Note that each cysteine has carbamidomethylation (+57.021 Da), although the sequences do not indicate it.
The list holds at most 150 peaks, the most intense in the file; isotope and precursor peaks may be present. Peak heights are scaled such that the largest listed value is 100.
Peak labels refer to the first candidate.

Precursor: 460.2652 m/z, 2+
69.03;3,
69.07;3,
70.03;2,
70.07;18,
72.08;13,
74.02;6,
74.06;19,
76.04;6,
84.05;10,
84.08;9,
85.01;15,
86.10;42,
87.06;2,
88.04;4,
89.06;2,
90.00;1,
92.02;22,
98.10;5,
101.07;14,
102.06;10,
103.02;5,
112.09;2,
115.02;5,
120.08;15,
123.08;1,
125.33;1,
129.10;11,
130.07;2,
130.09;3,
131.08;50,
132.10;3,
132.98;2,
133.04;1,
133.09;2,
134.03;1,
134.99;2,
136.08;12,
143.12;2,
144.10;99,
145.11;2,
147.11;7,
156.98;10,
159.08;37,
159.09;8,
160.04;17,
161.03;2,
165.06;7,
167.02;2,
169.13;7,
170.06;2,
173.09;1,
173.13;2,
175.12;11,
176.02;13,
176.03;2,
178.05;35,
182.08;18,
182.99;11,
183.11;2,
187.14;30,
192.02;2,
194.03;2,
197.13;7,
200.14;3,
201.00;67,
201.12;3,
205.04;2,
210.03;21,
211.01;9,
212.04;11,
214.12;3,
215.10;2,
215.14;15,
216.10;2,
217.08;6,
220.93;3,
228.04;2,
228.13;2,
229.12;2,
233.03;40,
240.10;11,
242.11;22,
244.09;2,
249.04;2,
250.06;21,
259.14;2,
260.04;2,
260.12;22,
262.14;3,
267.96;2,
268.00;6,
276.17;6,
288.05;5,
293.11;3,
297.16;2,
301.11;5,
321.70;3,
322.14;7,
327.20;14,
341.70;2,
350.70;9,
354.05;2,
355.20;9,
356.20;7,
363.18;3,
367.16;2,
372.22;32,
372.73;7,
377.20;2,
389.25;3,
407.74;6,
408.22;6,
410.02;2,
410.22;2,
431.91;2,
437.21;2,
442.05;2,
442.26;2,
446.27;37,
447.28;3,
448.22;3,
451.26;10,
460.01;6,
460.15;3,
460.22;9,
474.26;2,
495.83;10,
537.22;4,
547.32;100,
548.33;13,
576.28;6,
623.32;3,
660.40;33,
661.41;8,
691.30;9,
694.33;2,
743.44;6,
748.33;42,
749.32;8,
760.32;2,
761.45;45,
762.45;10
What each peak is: 74.06 T immonium | 86.10 L/I immonium | 112.09 R-17 immonium | 131.08 a2 | 159.08 b2 | 175.12 y1 | 242.11 b3-18 | 259.14 y2-17 | 260.12 b3 | 276.17 y2 | 321.70 y6-18^2 | 355.20 b4-18 | 372.22 y3-17 | 389.25 y3 | 407.74 y8-18^2 | 446.27 y4 | 447.28 y4 isotope | 451.26 p-18^2 | 474.26 b5 | 547.32 y5 | 548.33 y5 isotope | 660.40 y6 | 661.41 y6 isotope | 743.44 y7-18 | 761.45 y7 | 762.45 y7 isotope
Putative IDs:
1. SATLTGLTR (99%)
Theoretical neutral mass: 918.5134 Da | Cleavages seen: 7 of 8 | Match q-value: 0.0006 | Source protein: Fibronectin (FN1, P02751) | Location: 2247-2255 | Taxon: Homo sapiens | Neutral mass: 918.516 Da | Cleavage: one end was not made by the enzyme

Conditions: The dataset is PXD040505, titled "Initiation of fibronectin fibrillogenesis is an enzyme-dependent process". The material is from Homo sapiens. Protease for the digest: trypsin. Fragmentation method: HCD.